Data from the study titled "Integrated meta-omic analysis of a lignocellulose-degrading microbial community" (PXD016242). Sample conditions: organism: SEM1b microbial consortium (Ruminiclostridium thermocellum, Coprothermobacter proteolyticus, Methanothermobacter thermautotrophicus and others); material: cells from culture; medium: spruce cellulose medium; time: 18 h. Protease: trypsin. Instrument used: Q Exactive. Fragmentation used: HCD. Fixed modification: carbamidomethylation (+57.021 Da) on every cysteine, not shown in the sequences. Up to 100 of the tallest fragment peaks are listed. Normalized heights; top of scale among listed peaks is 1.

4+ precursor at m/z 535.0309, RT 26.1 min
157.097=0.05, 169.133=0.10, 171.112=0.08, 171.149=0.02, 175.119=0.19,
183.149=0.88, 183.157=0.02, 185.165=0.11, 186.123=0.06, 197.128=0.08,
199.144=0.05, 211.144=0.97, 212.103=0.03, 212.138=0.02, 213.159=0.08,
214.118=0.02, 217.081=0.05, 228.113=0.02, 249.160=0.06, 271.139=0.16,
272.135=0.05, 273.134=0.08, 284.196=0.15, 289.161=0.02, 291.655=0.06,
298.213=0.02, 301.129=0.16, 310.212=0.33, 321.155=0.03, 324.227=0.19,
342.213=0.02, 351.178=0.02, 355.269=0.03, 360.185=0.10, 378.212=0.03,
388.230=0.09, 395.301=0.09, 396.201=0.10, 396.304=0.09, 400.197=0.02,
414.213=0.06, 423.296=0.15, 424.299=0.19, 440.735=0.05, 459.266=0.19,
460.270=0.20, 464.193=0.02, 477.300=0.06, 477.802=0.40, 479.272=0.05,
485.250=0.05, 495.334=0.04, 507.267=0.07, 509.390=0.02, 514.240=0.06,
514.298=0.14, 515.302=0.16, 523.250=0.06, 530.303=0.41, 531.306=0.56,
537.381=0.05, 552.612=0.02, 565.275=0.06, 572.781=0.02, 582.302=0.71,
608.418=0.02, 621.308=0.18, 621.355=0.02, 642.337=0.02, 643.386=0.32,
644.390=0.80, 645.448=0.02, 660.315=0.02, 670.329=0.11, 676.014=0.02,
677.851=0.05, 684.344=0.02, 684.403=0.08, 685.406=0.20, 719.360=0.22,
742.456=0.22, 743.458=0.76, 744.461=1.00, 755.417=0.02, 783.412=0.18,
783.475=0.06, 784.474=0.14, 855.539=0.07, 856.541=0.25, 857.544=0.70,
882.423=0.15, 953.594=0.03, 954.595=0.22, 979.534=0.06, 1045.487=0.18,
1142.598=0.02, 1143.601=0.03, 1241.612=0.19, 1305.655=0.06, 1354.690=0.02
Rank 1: IGVNVHYIPVYYHPFYR
Conf.: 99%
Modified residues: none; Formula: C106H145N25O23; Calculated monoisotopic mass: 2136.0945 Da; Mass error: -0.0 ppm; Matched intensity: 17%; Backbone bonds with an ion: 10 of 16; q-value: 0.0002; Taxon: Acetivibrio thermocellus
Ions assigned: 171.112: b2; 175.119: y1; 291.655: y4 2+; 321.155: y2-NH3; 360.185: y5 2+; 485.250: y3; 523.250: y7 2+; 565.275: y4-NH3; 572.781: y8 2+; 582.302: y4; 621.308: y9 2+; 677.851: y10 2+; 719.360: y5; 755.417: a7; 783.412: b7; 882.423: y6; 1045.487: y7; 1241.612: y9; 1354.690: y10